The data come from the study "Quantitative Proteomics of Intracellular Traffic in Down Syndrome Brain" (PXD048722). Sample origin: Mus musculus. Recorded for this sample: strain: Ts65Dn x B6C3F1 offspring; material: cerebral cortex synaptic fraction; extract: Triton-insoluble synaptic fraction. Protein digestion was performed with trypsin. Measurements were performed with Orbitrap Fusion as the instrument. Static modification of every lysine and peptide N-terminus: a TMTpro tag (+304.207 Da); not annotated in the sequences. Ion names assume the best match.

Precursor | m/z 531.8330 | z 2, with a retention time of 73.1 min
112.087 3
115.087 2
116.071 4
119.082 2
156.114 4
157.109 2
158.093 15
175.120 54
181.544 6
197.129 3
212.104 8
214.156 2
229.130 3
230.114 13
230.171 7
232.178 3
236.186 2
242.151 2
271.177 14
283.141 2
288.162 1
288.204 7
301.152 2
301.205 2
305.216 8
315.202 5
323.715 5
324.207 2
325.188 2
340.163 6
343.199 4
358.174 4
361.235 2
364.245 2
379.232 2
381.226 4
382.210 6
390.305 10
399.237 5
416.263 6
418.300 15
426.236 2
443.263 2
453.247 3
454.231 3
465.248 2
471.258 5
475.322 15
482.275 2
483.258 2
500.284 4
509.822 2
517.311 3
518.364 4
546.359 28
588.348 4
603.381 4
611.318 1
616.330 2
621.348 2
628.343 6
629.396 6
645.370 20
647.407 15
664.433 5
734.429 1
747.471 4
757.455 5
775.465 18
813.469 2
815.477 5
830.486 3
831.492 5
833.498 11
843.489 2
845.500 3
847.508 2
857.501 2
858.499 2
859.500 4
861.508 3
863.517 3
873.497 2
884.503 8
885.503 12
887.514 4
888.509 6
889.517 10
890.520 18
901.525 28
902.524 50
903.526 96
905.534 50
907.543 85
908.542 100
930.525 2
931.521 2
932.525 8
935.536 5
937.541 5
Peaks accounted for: 175.120 [y1 +R], 288.204 [y2 +L], 416.263 [y3 +Q], 517.311 [y4 +T], 588.348 [y5 +A], 645.370 [y6 +G], 418.300 [b1 +I], 475.322 [b2 +G], 546.359 [b3 +A], 647.407 [b4 +T], 775.465 [b5 +Q], 157.109 [y1-18], 158.093 [y1-17], 271.177 [y2-17], 399.237 [y3-17], 500.284 [y4-17], 628.343 [y6-17], 629.396 [b4-18], 757.455 [b5-18], 390.305 [a1], 518.364 [a3], 747.471 [a5], 212.104 [GAT-18 internal], 230.114 [GAT internal], 283.141 [ATQ-18 internal], 301.152 [ATQ internal], 325.188 [TQL-18 internal], 343.199 [TQL internal], 358.174 [GATQ internal], 112.087 [imm(R-17)], 305.216 [intact tag]
Proposed peptides:
#1 IGATQLR (confident, 99%)
Elemental formula: C40[13C]7H84N12[15N]2O13
Calculated mass: 1061.6518 Da
Mass error: -0.3 ppm
Cleavages seen: 6 of 6
From protein: Brevican core protein (Bcan, Q61361)
Residues: 39-45
Taxon: Mus musculus
Precursor neutral mass: 1061.651 Da